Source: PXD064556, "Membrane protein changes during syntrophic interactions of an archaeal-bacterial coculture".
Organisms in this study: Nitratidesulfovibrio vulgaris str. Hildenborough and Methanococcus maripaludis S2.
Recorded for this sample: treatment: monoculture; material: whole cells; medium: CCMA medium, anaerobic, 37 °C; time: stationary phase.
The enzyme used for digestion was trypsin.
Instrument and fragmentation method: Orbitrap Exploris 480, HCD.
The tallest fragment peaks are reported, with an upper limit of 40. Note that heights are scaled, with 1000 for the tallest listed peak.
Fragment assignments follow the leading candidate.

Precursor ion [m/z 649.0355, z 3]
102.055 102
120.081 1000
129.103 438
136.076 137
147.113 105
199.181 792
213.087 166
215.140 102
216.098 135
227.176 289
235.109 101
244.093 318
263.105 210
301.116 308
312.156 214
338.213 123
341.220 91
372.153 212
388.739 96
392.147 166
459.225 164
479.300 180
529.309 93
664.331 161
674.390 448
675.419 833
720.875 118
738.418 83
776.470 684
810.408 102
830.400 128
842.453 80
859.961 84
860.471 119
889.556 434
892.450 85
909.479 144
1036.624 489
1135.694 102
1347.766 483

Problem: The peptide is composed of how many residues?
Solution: It has 18 residues.

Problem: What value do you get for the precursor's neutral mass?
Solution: A neutral mass of 1944.085 Da follows from (m/z − 1.00728) × 3.

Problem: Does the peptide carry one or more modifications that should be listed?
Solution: None.

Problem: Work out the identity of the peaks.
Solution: y(1) = 147.113, y(4) = 479.300, y(6) = 675.419, y(6)(2+) = 338.213, y(7) = 776.470, y(7)(2+) = 388.739, y(8) = 889.556, y(9) = 1036.624, y(10) = 1135.694, y(12) = 1347.766, y(12)(2+) = 674.390, y(14)(2+) = 738.418, y(16)(2+) = 859.961, b(2) = 227.176, b(3) = 341.220, b(8) = 810.408, b(9) = 909.479, y(1)-H2O = 129.103, b(9)-NH3 = 892.450, a(2) = 199.181, int PD = 213.087, int IT = 215.140, int NE-CO = 216.098, int NE = 244.093, int NEG = 301.116, int PDV = 312.156, int NEGA = 372.153, int PDVF = 459.225, imm. E = 102.055, imm. F = 120.081

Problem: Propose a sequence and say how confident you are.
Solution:
1. LLNEGAPDVFITPVFGKK | 99%

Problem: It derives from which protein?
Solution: Nickel insertion protein (MMP0269, Q6M0K1, Methanococcus maripaludis), residues 278 to 295.